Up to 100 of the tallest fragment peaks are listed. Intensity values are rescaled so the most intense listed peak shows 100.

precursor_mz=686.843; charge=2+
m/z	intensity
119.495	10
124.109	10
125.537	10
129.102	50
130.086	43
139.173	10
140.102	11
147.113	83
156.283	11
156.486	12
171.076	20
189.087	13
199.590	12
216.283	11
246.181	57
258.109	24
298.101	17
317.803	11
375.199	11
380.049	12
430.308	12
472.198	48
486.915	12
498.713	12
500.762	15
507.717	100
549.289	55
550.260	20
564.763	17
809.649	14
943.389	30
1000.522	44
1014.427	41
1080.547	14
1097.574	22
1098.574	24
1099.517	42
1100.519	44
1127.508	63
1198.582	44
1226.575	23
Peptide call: STSPPNHAEAIVK plus a sodium ion in place of a proton (+21.982 Da), site not determined (good)
Measured neutral mass: 1371.671 Da
Peak labels: y1 (147.113), y2 (246.181), y4 (430.308), y9 (1000.522), y9 2+ (500.762), y10 (1097.574), y10 2+ (549.289), b2 (189.087), b9 (943.389), b9 2+ (472.198), b10 (1014.427), b10 2+ (507.717), b11 (1127.508), b12 (1226.575), y1-H2O (129.102), y1-NH3 (130.086), y10-NH3 (1080.547), b2-H2O (171.076), b3-H2O (258.109), b10-H2O 2+ (498.713), a11 (1099.517), a12 (1198.582), y10 isotope (1098.574), a11 isotope (1100.519)

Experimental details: Digestion enzyme: trypsin. Run on Q Exactive.